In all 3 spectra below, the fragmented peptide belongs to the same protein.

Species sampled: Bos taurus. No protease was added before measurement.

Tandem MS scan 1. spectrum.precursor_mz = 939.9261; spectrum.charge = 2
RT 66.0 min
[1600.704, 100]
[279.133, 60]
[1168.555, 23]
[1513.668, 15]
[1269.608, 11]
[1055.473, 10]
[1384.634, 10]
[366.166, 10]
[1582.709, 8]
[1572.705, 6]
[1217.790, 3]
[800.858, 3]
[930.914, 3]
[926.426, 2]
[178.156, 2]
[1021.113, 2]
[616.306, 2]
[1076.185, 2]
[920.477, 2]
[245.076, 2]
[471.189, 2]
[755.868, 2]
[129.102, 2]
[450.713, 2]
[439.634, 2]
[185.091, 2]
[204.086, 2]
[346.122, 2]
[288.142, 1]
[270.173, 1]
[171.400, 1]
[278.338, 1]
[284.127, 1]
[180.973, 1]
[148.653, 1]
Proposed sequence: GDSSIRYFEITDESPY [secure, 99%]
Assigned peaks:
279.133 → y2
366.166 → y3
616.306 → b6
926.426 → b8
1055.473 → b9
1168.555 → b10
1269.608 → b11
1384.634 → b12
1513.668 → b13
1600.704 → b14
800.858 → b14++
1582.709 → b14-H2O
1572.705 → a14
930.914 → precursor-H2O++
185.091 → internal SP
245.076 → internal DE
346.122 → internal TDE

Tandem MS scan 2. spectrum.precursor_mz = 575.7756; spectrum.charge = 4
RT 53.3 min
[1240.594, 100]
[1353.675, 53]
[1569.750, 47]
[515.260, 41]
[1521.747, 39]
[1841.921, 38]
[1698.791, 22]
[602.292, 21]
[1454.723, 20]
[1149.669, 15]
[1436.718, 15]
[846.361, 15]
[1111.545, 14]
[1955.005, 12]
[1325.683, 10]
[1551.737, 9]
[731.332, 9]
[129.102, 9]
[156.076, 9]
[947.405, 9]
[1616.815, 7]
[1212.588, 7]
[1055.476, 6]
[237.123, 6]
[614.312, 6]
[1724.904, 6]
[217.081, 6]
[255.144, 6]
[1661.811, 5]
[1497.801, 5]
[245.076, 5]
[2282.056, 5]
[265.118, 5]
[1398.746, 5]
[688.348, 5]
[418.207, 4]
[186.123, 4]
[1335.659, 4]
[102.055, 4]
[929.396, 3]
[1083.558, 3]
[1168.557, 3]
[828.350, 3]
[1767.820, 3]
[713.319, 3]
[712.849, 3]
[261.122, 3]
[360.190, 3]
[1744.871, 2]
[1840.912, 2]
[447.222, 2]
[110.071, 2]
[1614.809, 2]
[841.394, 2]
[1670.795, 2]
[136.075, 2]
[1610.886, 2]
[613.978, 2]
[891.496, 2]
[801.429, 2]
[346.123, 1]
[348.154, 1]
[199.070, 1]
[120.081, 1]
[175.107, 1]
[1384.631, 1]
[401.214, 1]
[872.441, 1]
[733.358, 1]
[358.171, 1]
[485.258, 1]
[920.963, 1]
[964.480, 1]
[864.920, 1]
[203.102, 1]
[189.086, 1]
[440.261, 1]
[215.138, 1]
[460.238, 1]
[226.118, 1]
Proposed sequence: GKGDSSIRYFEITDESPYVH [secure, 98%]
Assigned peaks:
156.076 → y1
255.144 → y2
418.207 → y3
515.260 → y4
602.292 → y5
731.332 → y6
846.361 → y7
947.405 → y8
186.123 → b2
358.171 → b4
401.214 → b8++
964.480 → b9
1111.545 → b10
1240.594 → b11
1353.675 → b12
1454.723 → b13
1569.750 → b14
1698.791 → b15
713.319 → y6-H2O
828.350 → y7-H2O
929.396 → y8-H2O
226.118 → b3-NH3
1335.659 → b12-H2O
1436.718 → b13-H2O
1551.737 → b14-H2O
841.394 → b15-NH3++
1767.820 → b16-H2O
1083.558 → a10
1325.683 → a12
1670.795 → a15
189.086 → internal TD-CO
199.070 → internal TD-H2O
215.138 → internal IT
217.081 → internal TD
245.076 → internal DE
261.122 → internal PY
346.123 → internal TDE
348.154 → internal SPY
360.190 → internal PYV
447.222 → internal SPYV
102.055 → imm. E
110.071 → imm. H
120.081 → imm. F
136.075 → imm. Y

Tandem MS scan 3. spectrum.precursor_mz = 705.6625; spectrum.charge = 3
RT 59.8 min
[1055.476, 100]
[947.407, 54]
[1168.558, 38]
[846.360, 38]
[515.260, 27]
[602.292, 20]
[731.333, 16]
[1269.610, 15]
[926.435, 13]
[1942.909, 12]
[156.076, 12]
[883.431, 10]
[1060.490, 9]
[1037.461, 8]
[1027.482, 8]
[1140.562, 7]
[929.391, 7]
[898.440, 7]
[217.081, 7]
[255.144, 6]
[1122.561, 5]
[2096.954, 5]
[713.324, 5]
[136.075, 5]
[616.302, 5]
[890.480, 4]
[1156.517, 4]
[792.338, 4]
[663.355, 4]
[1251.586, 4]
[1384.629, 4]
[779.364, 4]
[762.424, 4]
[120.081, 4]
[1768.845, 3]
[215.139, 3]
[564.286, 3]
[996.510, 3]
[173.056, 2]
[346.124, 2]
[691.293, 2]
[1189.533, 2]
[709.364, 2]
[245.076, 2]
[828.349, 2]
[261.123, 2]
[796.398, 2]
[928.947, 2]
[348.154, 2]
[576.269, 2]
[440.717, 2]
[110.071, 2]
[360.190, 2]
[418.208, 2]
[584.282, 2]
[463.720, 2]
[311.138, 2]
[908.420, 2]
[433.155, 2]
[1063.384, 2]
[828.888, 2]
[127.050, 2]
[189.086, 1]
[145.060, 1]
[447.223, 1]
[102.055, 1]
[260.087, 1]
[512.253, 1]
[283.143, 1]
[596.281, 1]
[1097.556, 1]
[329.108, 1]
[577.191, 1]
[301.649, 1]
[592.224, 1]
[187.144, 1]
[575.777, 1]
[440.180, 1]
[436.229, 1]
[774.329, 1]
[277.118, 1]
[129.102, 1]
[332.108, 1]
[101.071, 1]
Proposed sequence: GDSSIRYFEITDESPYVH [secure, 99%]
Assigned peaks:
156.076 → y1
255.144 → y2
418.208 → y3
515.260 → y4
602.292 → y5
301.649 → y5++
731.333 → y6
846.360 → y7
947.407 → y8
1060.490 → y9
1189.533 → y10
1768.845 → y14
1942.909 → y16
173.056 → b2
260.087 → b3
616.302 → b6
779.364 → b7
926.435 → b8
463.720 → b8++
1055.476 → b9
1168.558 → b10
1269.610 → b11
1384.629 → b12
584.282 → y5-H2O
713.324 → y6-H2O
828.349 → y7-H2O
929.391 → y8-H2O
329.108 → b4-H2O
908.420 → b8-H2O
1037.461 → b9-H2O
575.777 → b10-H2O++
576.269 → b10-NH3++
1251.586 → b11-H2O
792.338 → b14-NH3++
145.060 → a2
898.440 → a8
1027.482 → a9
1140.562 → a10
187.144 → internal IT-CO
189.086 → internal TD-CO
215.139 → internal IT
217.081 → internal TD
245.076 → internal DE
261.123 → internal PY
277.118 → internal FE
283.143 → internal YF-CO
311.138 → internal YF
332.108 → internal DES
346.124 → internal TDE
348.154 → internal SPY
360.190 → internal PYV
433.155 → internal TDES
440.180 → internal YFE
447.223 → internal SPYV
596.281 → internal RYFE
102.055 → imm. E
110.071 → imm. H
120.081 → imm. F
136.075 → imm. Y

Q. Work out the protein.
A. Coronin (CORO1C, A0AAA9SY31).

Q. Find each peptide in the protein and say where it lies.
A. GKGDSSIRYFEITDESPYVH (323-342), GDSSIRYFEITDESPY (325-340), GDSSIRYFEITDESPYVH (325-342).

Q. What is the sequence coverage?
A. In residues: 20 of 513, or 4%.